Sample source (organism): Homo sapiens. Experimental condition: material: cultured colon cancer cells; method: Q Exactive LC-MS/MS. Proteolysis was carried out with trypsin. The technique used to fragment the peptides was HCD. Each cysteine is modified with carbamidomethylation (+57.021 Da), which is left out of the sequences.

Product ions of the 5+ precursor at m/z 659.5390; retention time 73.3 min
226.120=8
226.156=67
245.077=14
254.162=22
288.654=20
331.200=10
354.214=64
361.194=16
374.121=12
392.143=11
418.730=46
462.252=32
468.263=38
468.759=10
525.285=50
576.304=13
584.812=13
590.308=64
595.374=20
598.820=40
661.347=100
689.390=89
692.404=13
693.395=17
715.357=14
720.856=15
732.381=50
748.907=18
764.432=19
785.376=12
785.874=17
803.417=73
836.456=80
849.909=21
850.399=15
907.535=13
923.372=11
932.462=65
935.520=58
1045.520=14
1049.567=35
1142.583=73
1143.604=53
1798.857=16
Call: RPHNAIFVNFEDEEVPKQPLEAAAQTWR at M+1
Probability: 90%
Modified residues: none
Theoretical neutral mass: 3291.6425 Da
Protein: General transcription factor 3C polypeptide 5 (GTF3C5, Q9Y5Q8)
Taxon: Homo sapiens
Marked peaks: 661.35 [y5] | 689.39 [b6] | 836.46 [b7] | 803.42 [y7] | 1142.58 [y10] | 226.16 [int PK] | 932.46 [y8] | 590.31 [y4] | 354.21 [int PKQ] | 935.52 [b8] | 525.29 [b9++] | 732.38 [y6] | 418.73 [b7++] | 598.82 [b10++] | 468.26 [b8++] | 1049.57 [b9] | 462.25 [y3] | 254.16 [b2] | 849.91 [b14++] | 288.65 [b5++] | 693.40 [int PKQPLE] | 785.87 [b13++ M+1] | 361.19 [y2] | 720.86 [b12++] | 715.36 [y6-NH3] | 245.08 [int ED] | 576.30 [b5] | 785.38 [b13++] | 374.12 [int EDE] | 392.14 [int FED] | 226.12 [int QP]